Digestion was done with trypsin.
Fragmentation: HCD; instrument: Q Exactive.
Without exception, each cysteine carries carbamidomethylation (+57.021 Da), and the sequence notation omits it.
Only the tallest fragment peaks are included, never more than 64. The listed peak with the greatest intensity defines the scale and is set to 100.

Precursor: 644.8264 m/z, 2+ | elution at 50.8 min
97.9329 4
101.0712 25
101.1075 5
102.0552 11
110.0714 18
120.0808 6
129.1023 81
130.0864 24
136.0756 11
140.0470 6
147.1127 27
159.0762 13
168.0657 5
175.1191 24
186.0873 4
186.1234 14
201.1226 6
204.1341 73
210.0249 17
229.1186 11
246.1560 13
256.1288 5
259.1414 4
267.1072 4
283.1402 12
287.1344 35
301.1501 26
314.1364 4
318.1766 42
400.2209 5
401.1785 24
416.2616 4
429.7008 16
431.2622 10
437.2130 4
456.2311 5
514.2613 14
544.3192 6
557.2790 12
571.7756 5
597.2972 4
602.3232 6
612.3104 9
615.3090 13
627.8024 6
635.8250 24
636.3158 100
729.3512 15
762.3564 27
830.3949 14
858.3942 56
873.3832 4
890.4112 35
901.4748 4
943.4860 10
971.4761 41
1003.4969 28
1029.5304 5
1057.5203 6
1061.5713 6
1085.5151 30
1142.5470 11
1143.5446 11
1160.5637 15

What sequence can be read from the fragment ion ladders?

In neutral form, the 2+ precursor at m/z 644.8264 has a mass of 1287.638 Da.

Reading the y ions from the C-terminus, with water plus a proton (19.018) as the start:
y1 147.1127: +128.0949 = K
y2 204.1341: +57.0214 = G
y3 318.1766: +114.0425 = N
y4 431.2622: +113.0856 = L/I
y 1003.4969: +572.2347 = a gap, left open
Delta mass, final y ion to intact peptide (MH+): 285.15 = a gap consistent with E + R, or V + W

From the N-terminus, the b series, with one proton (1.007) as its origin:
b 401.1785: +400.1712 = a gap, left open
b 514.2613: +113.0828 = L/I
b 615.3090: +101.0477 = T
b 729.3512: +114.0422 = N
b 858.3942: +129.0430 = E
b 971.4761: +113.0819 = L/I
b 1085.5151: +114.0390 = N
b 1142.5470: +57.0319 = G
Final b -> MH+ less water: 128.09 = K

Across the two ladders, b 401.1785 to the complement of y 1003.4969: 115.02 = D

Reading, N- to C-terminus: {285.15}DLTNELNGK (unresolved stretches are given as masses). L is written for L/I.

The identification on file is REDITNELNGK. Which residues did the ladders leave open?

285.15 Da is RE, whose residues add up to 285.144.
Whole peptide: calculated 1287.642 Da, measured 1287.638.

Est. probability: 0.99
Annotated peaks:
m/z 101.1075: Imm-K
m/z 102.0552: Imm-E
m/z 129.1023: y1-18
m/z 130.0864: y1-17
m/z 147.1127: y1
m/z 186.1234: y2-18
m/z 201.1226: internal DI-28
m/z 204.1341: y2
m/z 229.1186: internal DI
m/z 301.1501: y3-17
m/z 318.1766: y3
m/z 401.1785: b3
m/z 429.7008: b7^2
m/z 431.2622: y4
m/z 514.2613: b4
m/z 571.7756: b10^2
m/z 597.2972: b5-18
m/z 615.3090: b5
m/z 635.8250: precursor-18^2
m/z 636.3158: precursor-17^2
m/z 729.3512: b6
m/z 830.3949: a7
m/z 858.3942: b7
m/z 943.4860: a8
m/z 971.4761: b8
m/z 1003.4969: y9
m/z 1057.5203: a9
m/z 1085.5151: b9
m/z 1142.5470: b10
m/z 1143.5446: b10 isotope